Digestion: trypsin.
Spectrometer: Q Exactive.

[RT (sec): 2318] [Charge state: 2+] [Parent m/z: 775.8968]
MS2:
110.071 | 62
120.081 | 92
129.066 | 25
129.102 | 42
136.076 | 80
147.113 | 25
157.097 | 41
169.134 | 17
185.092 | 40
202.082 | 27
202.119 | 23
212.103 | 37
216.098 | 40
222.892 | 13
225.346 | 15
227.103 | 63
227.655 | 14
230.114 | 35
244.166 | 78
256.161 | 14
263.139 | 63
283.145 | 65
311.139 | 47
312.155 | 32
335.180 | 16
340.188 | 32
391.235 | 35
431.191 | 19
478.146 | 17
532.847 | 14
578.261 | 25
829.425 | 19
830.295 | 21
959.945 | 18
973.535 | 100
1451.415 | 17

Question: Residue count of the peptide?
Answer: It contains 14 residues.

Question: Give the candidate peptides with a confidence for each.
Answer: (+57.02)-ATSNFPVDLSAFPK (0.85)

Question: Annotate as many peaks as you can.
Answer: [(147.113, "y_1"), (244.166, "y_2"), (391.235, "y_3"), (973.535, "y_9"), (129.066, "b_1"), (230.114, "b_2"), (431.191, "b_4"), (578.261, "b_5"), (129.102, "y_1-H2O"), (212.103, "b_2-H2O"), (202.119, "a_2"), (312.155, "int PVD"), (120.081, "F immonium")]